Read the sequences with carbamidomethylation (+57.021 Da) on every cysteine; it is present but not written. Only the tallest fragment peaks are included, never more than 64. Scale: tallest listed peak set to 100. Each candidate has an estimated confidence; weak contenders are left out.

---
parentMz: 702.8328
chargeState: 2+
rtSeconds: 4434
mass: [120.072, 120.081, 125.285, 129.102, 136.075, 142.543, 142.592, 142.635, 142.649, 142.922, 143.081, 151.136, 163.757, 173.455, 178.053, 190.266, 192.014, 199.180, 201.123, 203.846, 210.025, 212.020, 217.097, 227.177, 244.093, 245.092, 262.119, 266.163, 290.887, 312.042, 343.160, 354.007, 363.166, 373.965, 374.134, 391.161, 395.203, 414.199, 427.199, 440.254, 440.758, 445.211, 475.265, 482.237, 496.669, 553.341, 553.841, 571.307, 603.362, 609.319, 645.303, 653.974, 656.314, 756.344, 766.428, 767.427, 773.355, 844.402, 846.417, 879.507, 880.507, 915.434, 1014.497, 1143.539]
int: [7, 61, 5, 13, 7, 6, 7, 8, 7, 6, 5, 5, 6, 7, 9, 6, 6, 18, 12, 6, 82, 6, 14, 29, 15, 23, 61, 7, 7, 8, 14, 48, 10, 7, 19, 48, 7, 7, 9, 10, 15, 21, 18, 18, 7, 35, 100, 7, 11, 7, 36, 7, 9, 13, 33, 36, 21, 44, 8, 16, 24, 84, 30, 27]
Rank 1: FNEVAAQYSEDK[Label:2H(4)]
How sure: very high, 99%
Modified residues: a SILAC label on K12
Calculated mass: 1403.6507 Da
Precursor mass error: +0.3 ppm
Matched intensity: 44%
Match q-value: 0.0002
Neutral mass: 1403.651 Da
Order not fixed by the main ion series: F1-N2
Annotated peaks:
- 151.136: y1
- 266.163: y2
- 395.203: y3
- 482.237: y4
- 645.303: y5
- 773.355: y6
- 844.402: y7
- 915.434: y8
- 1014.497: y9
- 1143.539: y10
- 262.119: b2
- 391.161: b3
- 756.344: y6-NH3
- 245.092: b2-NH3
- 374.134: b3-NH3
- 363.166: a3
- 143.081: int(AA)
- 244.093: int(NE)
- 343.160: int(NEV)
- 414.199: int(NEVA)
- 120.081: Imm-F
- 136.075: Imm-Y

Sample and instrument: The sample material stems from Homo sapiens. Proteins were digested with trypsin. MS instrument: Orbitrap Fusion | fragmentation: HCD.